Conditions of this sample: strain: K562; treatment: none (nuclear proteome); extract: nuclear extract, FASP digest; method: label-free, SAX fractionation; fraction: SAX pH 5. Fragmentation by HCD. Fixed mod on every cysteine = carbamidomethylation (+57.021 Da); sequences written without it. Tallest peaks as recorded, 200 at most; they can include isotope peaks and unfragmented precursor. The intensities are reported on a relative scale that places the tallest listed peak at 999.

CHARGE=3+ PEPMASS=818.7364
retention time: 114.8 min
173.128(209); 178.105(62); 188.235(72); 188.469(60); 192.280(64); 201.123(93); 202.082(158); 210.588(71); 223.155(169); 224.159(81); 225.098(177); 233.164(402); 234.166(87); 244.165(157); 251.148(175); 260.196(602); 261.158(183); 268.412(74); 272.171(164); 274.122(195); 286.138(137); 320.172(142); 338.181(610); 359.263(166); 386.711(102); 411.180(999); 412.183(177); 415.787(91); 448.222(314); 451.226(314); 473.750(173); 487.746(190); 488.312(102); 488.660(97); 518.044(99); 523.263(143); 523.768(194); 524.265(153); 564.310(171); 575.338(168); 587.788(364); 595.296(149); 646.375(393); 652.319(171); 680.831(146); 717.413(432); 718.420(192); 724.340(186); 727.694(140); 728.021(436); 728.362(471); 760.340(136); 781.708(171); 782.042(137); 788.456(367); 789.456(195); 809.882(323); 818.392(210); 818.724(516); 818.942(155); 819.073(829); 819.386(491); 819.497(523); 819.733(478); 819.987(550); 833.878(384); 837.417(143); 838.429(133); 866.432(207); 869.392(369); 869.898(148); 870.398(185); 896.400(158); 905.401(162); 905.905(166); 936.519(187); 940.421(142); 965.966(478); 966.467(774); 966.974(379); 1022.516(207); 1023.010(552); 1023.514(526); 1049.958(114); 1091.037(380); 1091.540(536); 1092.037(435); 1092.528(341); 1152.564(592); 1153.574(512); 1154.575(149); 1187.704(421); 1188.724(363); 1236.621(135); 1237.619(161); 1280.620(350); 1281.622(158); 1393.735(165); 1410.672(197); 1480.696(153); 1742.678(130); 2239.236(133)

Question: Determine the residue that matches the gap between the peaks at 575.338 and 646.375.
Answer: The gap comes to 71.037. The residue that fits is alanine (A), residue mass 71.037.

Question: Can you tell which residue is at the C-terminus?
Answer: The residue is lysine (K).

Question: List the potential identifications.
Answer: LCHLAELHAEQGCFAAASEVLK
Certainty: confident
Alternative assignments: n/a

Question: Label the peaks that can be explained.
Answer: 223.16 int. HL-CO, 251.15 int. HL, 260.20 y2, 274.12 b2, 359.26 y3, 411.18 b3, 412.18 b3 isotope, 451.23 int. HLAE, 487.75 b8 2+, 488.31 y4, 523.26 b9 2+, 575.34 y5, 587.79 b10 2+, 595.30 b5, 646.38 y6, 717.41 y7, 718.42 y7 isotope, 724.34 b6, 727.69 y20 3+, 760.34 b13 2+, 788.46 y8, 789.46 y8 isotope, 833.88 b14 2+, 837.42 b7, 869.39 b15 2+, 869.90 b15 2+ isotope, 870.40 b15 2+ 2nd isotope, 896.40 b16-NH3 2+, 940.42 b17 2+, 965.97 y18 2+, 966.47 y18 2+ isotope, 966.97 y18 2+ 2nd isotope, 1022.52 y19 2+, 1091.04 y20 2+, 1091.54 y20 2+ isotope, 1092.04 y20 2+ 2nd isotope, 1152.56 y11, 1153.57 y11 isotope, 1154.58 y11 2nd isotope, 1280.62 y12, 1281.62 y12 isotope, 1480.70 y14